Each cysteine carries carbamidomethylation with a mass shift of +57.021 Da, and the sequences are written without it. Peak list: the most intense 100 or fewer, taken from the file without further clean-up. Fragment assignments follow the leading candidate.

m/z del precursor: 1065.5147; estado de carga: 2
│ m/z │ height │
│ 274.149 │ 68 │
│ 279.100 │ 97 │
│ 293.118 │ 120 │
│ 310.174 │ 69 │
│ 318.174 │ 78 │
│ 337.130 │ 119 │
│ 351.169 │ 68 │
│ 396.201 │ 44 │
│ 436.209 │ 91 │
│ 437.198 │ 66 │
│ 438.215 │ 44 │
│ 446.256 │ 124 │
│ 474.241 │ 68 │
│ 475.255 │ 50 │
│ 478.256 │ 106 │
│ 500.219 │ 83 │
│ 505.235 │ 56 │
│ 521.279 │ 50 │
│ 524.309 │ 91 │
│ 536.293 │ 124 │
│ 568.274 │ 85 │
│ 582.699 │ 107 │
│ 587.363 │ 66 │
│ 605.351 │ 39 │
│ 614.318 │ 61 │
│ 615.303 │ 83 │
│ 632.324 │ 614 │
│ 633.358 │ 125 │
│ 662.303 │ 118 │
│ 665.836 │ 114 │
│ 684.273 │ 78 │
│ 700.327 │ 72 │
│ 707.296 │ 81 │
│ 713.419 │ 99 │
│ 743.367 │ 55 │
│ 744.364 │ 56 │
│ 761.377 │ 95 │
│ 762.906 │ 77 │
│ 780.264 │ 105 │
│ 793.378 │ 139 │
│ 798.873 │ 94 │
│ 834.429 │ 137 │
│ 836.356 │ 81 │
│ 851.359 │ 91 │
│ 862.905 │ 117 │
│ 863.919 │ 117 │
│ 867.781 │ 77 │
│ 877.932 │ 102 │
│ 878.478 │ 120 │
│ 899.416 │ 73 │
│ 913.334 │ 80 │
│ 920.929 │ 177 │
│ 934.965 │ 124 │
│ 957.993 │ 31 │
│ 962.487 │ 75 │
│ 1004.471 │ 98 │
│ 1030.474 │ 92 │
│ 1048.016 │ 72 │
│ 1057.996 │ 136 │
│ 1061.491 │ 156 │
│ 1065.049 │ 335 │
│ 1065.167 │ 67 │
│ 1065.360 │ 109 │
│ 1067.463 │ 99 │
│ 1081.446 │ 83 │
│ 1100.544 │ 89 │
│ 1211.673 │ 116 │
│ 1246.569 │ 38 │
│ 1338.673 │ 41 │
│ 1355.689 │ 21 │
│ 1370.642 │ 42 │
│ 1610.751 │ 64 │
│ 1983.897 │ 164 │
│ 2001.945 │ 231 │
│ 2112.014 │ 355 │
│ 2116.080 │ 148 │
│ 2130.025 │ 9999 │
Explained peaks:
precursor	2130.025
y_6	632.324
y_16	2001.945
b_16	1983.897
y_9	1061.491
b_6	793.378
b_5	633.358
b_15++	934.965
y_7	761.377
y_4	436.209
y_6-NH3	615.303
y_13	1610.751
y_6-H2O	614.318
y_7-H2O	743.367
Proposed peptide: KYDLLCLYYHEPVSSDK, 0.90
Modifications: only the fixed ones
Elemental formula: C97H144N22O30S
Calculated mass: 2129.0139 Da
Precursor error: +0.4 ppm
Matched intensity: 67%
Backbone bonds with an ion: 10 of 16

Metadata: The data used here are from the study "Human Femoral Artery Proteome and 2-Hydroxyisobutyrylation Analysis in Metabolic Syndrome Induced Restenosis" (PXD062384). The sample under study is from Homo sapiens. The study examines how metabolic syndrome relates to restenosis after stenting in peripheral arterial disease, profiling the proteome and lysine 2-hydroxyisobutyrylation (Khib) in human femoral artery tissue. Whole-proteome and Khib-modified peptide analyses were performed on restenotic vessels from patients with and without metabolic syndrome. Digestion protease: trypsin. Instrument | timsTOF Pro. Charge deconvolution was applied to those fragments whose charge was readable.